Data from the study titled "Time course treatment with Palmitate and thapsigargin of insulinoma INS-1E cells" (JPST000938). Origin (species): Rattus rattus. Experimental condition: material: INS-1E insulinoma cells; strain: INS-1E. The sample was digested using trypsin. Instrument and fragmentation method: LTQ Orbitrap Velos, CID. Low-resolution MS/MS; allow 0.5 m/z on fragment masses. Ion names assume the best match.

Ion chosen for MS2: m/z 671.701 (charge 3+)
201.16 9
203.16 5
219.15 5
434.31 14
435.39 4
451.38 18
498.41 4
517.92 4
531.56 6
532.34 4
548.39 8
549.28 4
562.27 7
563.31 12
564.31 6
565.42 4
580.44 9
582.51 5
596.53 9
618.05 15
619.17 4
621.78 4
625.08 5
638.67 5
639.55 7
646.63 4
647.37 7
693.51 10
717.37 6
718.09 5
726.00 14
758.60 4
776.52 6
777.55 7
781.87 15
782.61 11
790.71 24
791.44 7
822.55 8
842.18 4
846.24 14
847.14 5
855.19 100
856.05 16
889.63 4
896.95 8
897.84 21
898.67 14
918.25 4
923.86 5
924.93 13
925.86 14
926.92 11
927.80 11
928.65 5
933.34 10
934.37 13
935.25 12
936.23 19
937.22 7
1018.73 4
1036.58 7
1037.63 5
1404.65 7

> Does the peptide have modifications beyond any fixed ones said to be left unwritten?
Yes. Modification entry: an iTRAQ 8-plex tag on the N-terminus and an iTRAQ 8-plex tag on K11.

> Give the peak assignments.
y1+ +K(+304.21) 451.38 | y2+ +E 580.44 | y3+ +L 693.51 | y4+ +E 822.55 | y9++ 726.00 | y10++ +E 790.71 | b1+ +(+304.21)-E 434.31 | b2+ +E 563.31 | b4+ +TL 777.55 | b7++ +REE 596.53 | b1+ M+1 435.39

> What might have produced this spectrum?
(+304.21)-EETLREEELEK(+304.21)
ID confidence: very strong
Alternatives: none

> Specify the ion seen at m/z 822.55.
m/z 822.55 represents y4+, namely the last 4 residues (ELEK), charge 1+.

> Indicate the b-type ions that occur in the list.
b1, b2, b4 and b7.